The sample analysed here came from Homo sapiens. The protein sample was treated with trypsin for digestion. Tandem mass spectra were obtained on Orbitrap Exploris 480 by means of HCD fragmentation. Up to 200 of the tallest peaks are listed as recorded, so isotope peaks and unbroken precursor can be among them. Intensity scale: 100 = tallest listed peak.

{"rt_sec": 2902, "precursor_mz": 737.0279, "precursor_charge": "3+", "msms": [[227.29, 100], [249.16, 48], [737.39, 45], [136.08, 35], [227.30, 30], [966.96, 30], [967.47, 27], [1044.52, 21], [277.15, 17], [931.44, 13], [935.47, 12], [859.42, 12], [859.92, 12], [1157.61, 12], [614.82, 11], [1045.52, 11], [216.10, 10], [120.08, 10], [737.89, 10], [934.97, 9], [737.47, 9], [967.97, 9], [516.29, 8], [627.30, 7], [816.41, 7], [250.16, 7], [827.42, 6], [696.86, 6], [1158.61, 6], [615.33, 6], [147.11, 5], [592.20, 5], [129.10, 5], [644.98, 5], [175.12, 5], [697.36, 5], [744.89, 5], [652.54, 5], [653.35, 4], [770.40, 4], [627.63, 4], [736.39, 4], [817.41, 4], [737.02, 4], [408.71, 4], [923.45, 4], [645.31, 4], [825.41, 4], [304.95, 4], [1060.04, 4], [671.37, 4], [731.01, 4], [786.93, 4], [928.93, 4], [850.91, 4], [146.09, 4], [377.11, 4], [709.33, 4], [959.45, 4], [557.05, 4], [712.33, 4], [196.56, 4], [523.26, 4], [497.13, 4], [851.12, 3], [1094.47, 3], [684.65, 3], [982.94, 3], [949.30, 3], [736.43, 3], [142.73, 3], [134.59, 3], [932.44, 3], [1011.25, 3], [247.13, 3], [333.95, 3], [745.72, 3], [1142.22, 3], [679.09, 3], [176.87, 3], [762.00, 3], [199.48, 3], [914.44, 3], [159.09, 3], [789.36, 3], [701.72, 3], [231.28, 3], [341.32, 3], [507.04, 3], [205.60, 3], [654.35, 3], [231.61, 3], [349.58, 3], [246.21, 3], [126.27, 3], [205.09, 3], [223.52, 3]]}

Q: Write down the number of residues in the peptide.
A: Residue count: 18.

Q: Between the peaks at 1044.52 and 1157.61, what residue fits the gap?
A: A difference of 113.09 is observed; it matches leucine or isoleucine (L/I), residue mass 113.08.

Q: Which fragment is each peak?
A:
249.16  a2
136.08  imm Y
966.96  y16^2
967.47  y16^2 13C
1044.52  y8
277.15  b2
931.44  y7
935.47  y16-CH4SO^2 13C
859.42  y14^2
859.92  y14^2 13C
1157.61  y9
614.82  y10^2
1045.52  y8 13C
216.10  internal-SQ
934.97  y16-CH4SO^2
967.97  y16^2 13C2
516.29  y4
816.41  y6
250.16  a2 13C
827.42  y14-CH4SO^2
1158.61  y9 13C
615.33  y10^2 13C
644.98  y16^3
175.12  y1
744.89  y12^2
653.35  y5
817.41  y6 13C
408.71  y6^2
923.45  y15^2
645.31  y16^3 13C
671.37  y11^2
850.91  y14-NH3^2
377.11  internal-NDM[+15.9949]
959.45  b16-H2O^2
932.44  y7 13C
914.44  y15-H2O^2
654.35  y5 13C

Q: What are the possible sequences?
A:
* YISQNDM[+15.9949]IAILDYHNQVR, secure, 99%